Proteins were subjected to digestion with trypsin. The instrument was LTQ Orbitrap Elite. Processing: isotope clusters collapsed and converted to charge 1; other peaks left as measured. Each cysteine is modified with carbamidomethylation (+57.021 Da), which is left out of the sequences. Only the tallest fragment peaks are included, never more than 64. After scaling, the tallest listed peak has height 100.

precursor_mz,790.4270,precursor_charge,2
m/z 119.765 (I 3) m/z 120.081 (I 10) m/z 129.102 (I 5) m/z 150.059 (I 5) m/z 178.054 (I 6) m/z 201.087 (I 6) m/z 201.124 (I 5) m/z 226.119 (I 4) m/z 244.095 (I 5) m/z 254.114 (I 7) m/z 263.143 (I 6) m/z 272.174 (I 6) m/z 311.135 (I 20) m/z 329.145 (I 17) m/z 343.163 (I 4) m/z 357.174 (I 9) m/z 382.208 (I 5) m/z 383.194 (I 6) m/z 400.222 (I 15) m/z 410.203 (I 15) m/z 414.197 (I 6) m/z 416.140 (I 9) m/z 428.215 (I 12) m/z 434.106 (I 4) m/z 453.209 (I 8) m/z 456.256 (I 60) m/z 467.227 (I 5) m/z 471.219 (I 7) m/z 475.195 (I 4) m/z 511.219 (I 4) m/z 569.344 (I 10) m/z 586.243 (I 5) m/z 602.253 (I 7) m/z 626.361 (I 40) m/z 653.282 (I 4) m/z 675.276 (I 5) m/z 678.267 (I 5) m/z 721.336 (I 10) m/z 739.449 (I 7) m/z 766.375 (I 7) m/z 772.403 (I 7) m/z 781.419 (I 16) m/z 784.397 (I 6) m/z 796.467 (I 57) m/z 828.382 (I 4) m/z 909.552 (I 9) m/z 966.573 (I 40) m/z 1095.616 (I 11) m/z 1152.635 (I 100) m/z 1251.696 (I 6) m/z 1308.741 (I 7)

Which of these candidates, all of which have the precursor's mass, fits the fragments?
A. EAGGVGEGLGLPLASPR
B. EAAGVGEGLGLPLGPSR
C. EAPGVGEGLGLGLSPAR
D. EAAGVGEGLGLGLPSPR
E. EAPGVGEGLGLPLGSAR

It's D: EAAGVGEGLGLGLPSPR.

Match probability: 0.99
Interpreted peaks: y2 at 272.17, y4 at 456.26, y5 at 569.34, y6 at 626.36, y7 at 739.45, y8 at 796.47, y9 at 909.55, y10 at 966.57, y11 at 1095.62, y12 at 1152.64, y13 at 1251.70, y14 at 1308.74, b2 at 201.09, b4 at 329.15, b5 at 428.22, b3-H2O at 254.11, b4-H2O at 311.14, b5-H2O at 410.20, b6-H2O at 467.23, b8-H2O at 653.28, b9-H2O at 766.38, a5 at 400.22, prec-H2O(2+) at 781.42, int GEG at 244.10, int GVGE at 343.16, int GEGL at 357.17